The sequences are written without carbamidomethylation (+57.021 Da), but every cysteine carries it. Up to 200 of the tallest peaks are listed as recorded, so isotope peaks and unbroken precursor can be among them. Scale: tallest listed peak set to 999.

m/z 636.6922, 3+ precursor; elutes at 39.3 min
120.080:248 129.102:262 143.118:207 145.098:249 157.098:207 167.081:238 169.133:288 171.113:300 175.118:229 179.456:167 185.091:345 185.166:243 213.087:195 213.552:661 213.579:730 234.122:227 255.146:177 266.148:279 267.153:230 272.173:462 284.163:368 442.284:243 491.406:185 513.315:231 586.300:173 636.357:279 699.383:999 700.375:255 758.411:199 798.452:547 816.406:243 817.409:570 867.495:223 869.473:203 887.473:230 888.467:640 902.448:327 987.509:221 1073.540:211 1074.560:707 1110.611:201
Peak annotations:
| m/z | ion |
|---|---|
| 175.118 | y1 |
| 255.146 | y2-NH3 |
| 272.173 | y2 |
| 442.284 | y4 |
| 513.315 | y5 |
| 699.383 | y7 |
| 798.452 | y8 |
| 867.495 | b9 |
| 869.473 | y9 |
| 1110.611 | b12 |
Suggested sequence: IRVPAGTTAATAVGEAGLPR
P(correct): 0.90
Share of listed intensity explained: 27%
Cleavages seen: 8 of 19
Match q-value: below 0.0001
Source protein: Threonine--tRNA ligase (thrS, P9WFT5)
Residues: 21-40
Observed mass: 1907.055 Da

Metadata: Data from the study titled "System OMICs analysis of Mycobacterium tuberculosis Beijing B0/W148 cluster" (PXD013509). The specimen is from Mycobacterium tuberculosis. Conditions of this sample: material: cells; medium: Middlebrook 7H9 with OADC; extract: whole-cell lysate, in-gel trypsin digest. Protein cleavage by trypsin. Analysis was carried out on Q Exactive.